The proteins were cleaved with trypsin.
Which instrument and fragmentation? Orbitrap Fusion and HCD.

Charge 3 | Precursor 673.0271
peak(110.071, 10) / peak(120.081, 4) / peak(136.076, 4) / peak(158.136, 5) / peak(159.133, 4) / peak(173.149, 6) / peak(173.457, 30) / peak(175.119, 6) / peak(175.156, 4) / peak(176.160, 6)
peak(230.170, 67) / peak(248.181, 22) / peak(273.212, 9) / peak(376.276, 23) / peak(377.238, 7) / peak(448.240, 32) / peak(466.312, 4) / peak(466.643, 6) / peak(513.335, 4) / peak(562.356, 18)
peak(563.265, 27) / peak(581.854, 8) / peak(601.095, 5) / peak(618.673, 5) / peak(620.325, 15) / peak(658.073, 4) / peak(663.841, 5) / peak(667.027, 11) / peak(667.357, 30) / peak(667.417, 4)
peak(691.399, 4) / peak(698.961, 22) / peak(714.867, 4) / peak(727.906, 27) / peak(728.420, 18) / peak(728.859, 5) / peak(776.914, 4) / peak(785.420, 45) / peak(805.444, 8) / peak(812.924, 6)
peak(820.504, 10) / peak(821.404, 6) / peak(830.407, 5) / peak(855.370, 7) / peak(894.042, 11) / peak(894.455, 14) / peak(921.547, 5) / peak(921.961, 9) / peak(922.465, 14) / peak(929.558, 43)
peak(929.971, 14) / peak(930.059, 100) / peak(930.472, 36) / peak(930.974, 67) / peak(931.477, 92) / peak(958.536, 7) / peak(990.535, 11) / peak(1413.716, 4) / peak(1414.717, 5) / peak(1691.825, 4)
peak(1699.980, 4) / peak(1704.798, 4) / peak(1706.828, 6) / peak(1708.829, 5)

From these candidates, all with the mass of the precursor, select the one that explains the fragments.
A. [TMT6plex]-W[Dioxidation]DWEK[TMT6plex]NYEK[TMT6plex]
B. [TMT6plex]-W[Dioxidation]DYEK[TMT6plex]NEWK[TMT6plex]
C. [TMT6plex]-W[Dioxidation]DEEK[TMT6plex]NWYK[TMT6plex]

The answer is B. Matching the b and y ions to the spectrum gives 6 for A, 12 for B and 6 for C.

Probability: 90%
Labelled peaks:
* 136.076 = imm(Y)
* 230.170 = tag ion
* 376.276 = y1
* 448.240 = b1
* 562.356 = y2
* 563.265 = b2
* 581.854 = y5++
* 663.841 = b6++
* 667.027 = precursor-H2O+++
* 667.357 = precursor-NH3+++
* 691.399 = y3
* 727.906 = y7++
* 776.914 = y8-NH3++
* 785.420 = y8++
* 805.444 = y4
* 821.404 = b8++
* 855.370 = b4